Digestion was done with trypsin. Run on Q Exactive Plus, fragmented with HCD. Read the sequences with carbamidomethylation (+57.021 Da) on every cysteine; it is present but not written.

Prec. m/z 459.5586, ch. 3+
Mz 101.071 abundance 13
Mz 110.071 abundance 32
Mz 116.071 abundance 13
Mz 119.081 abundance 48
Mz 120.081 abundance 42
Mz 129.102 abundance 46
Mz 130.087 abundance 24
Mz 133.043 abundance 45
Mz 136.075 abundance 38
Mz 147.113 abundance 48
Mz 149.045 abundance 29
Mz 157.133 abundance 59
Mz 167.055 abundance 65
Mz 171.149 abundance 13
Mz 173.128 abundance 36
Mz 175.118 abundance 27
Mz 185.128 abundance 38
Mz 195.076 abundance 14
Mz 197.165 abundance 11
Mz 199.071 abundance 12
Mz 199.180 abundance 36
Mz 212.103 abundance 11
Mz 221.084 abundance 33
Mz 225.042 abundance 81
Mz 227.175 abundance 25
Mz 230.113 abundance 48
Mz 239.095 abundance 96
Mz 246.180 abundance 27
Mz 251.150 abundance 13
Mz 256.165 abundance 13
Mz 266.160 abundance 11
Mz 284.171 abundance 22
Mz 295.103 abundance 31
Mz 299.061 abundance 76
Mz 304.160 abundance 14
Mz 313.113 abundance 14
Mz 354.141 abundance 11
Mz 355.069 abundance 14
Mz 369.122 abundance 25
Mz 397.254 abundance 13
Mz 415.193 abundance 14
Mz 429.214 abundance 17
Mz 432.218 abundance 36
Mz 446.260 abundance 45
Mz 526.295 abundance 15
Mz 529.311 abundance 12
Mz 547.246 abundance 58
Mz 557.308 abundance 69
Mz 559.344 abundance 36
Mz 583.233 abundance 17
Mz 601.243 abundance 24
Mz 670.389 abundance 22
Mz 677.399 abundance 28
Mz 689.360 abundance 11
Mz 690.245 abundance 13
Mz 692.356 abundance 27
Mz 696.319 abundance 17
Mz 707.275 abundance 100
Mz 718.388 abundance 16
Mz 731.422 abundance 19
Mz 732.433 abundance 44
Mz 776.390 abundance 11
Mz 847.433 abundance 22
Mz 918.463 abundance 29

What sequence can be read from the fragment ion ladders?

A precursor at m/z 459.5586 with charge 3+ means a neutral mass of 1375.654 Da.

From the C-terminus, the y series, with water plus one proton (19.018) as its origin:
y1 175.118: +156.100 = R
y2 304.160: +129.042 = E
y3 432.218: +128.058 = Q
y4 547.246: +115.028 = D
y5 707.275: +160.029 = C(+57.02)
From the last y ion to the whole peptide (MH+): 669.39 = a gap that this step does not resolve

b series read N-terminus first; origin at a proton (1.007):
b(n) 557.308: +556.301 = a gap that this step does not resolve
b(n) 670.389: +113.081 = L/I

Reading, N- to C-terminus: [gap 556.301]LCDQER (unresolved stretches are given as masses). Any L could be I.

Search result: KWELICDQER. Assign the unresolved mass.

556.301: KWEL, 556.301 by calculation
Its calculated mass is 1375.655 Da, and the precursor gives 1375.654.

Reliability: near certain
Ion assignments: 175.118 (y1) | 304.160 (y2) | 432.218 (y3) | 547.246 (y4) | 707.275 (y5) | 354.141 (y5 2+) | 557.308 (b4) | 670.389 (b5) | 415.193 (y3-NH3) | 690.245 (y5-NH3) | 529.311 (a4) | 101.071 (imm Q) | 133.043 (imm C(cam))
Probable co-eluting peptide: TQILAASYELHK (3+), giving 147.113 (y1) | 230.113 (b2) | 284.171 (y2) | 397.254 (y3) | 526.295 (y4) | 689.360 (y5) | 776.390 (y6) | 847.433 (y7) | 918.463 (y8)